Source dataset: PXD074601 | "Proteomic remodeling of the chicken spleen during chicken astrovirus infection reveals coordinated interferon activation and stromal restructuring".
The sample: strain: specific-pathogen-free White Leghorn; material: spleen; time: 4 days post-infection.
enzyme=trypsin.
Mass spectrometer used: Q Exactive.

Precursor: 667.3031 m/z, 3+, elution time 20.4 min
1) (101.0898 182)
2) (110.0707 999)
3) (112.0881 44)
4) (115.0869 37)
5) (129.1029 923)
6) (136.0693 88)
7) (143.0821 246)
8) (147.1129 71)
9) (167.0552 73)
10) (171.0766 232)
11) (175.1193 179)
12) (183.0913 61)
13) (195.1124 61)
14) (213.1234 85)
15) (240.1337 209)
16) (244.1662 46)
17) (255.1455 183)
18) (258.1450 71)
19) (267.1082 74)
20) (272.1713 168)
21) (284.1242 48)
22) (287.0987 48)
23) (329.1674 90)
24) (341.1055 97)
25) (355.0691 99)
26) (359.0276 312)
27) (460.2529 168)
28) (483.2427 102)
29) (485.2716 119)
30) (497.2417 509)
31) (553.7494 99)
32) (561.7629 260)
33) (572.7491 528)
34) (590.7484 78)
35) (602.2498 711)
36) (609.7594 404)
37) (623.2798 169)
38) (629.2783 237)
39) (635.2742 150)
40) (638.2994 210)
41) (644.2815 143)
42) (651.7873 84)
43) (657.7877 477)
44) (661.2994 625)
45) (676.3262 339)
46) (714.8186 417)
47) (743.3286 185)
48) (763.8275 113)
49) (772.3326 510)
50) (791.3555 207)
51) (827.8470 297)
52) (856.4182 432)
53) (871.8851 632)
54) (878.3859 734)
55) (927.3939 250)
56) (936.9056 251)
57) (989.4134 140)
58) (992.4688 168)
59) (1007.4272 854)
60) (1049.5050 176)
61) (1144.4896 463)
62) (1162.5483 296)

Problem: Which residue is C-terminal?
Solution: R, arginine.

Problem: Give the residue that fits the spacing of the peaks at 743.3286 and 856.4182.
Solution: A residue mass of 113.0841, that of leucine or isoleucine (L/I), matches the observed gap of 113.0896.

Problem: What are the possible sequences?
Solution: KEAQN[Deamidated]GNIHESDSESTPR
Match confidence: 95%
Lower-ranked matches: none

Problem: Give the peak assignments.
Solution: y1 (175.12); y2 (272.17); y4 (460.25); y6 (676.33); y7 (791.36); y8 (878.39); y9 (1007.43); y10 (1144.49); y10++ (572.75); y13++ (714.82); y14++ (772.33); y16++ (871.89); b2 (258.15); b7 (743.33); b8 (856.42); b9++ (497.24); b10++ (561.76); y2-NH3 (255.15); y9-H2O (989.41); y14-NH3++ (763.83); y15-NH3++ (827.85); y17-H2O++ (927.39); b2-H2O (240.13); precursor-H2O+++ (661.30); internal HE (267.11); internal N[Deamidated]GN (287.10); imm(H) (110.07); imm(R-NH3) (112.09)

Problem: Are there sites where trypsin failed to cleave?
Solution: 1, located after K1.